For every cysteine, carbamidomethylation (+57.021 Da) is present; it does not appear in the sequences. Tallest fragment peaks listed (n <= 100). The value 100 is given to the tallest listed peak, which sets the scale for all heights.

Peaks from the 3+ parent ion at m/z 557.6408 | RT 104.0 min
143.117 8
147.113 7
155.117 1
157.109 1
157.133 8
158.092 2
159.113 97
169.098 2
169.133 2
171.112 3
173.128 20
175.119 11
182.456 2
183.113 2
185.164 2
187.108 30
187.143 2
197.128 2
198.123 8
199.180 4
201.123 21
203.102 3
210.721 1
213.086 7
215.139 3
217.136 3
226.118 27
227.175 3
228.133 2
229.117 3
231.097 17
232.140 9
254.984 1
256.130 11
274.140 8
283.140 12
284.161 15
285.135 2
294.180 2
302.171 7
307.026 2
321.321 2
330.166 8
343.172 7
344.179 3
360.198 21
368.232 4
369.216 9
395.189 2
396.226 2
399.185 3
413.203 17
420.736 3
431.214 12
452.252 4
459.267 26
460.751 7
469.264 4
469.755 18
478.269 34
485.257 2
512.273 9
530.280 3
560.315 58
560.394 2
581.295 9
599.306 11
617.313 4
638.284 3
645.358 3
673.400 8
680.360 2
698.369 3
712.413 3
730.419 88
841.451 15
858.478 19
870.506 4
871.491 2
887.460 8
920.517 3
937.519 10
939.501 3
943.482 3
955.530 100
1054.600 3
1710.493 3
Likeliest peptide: SVSLTEVPQGLTVQGR (99%)
Explained intensity: 85%; Cleavages seen: 12 of 15; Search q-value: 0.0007; Protein match: Cell wall surface anchor family protein (B9G79_04875, A0A1Z3N669); Location: 24-39; Observed mass: 1669.901 Da; Peptide ends: one end was not made by the enzyme
Ions assigned: 143.117 -> internal GL-CO, 157.109 -> y1-H2O, 158.092 -> y1-NH3, 159.113 -> a2, 169.098 -> b2-H2O, 169.133 -> internal VP-CO, 171.112 -> internal GL, 173.128 -> internal SL-CO, 175.119 -> y1, 183.113 -> internal SL-H2O, 187.108 -> b2, 187.143 -> internal LT-CO, 197.128 -> internal VP, 198.123 -> internal PQ-CO, 201.123 -> internal SL, 203.102 -> internal TE-CO, 213.086 -> internal TE-H2O, 215.139 -> internal LT, 226.118 -> internal PQ, 228.133 -> internal VQ, 229.117 -> internal EV, 231.097 -> internal TE, 232.140 -> y2, 256.130 -> b3-H2O, 274.140 -> b3, 283.140 -> internal PQG, 284.161 -> internal SLT-H2O, 302.171 -> internal SLT, 330.166 -> internal TEV, 343.172 -> y3-NH3, 344.179 -> internal LTE, 360.198 -> y3, 369.216 -> b4-H2O, 396.226 -> internal PQGL, 420.736 -> y8-H2O++, 431.214 -> internal SLTE, 459.267 -> y4, 469.264 -> y9-H2O++, 469.755 -> y9-NH3++, 478.269 -> y9++, 560.315 -> y5, 599.306 -> b6-H2O, 617.313 -> b6, 673.400 -> y6, 698.369 -> b7-H2O, 712.413 -> y7-H2O, 730.419 -> y7, 841.451 -> y8-NH3, 858.478 -> y8, 937.519 -> y9-H2O, 955.530 -> y9, 1054.600 -> y10

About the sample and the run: The sample: organism: Bdellovibrio bacteriovorus; material: cells; extract: whole cell extract; method: Q Exactive, HCD, 120 min gradient. Proteins were subjected to digestion with trypsin. Peptide fragmentation: HCD.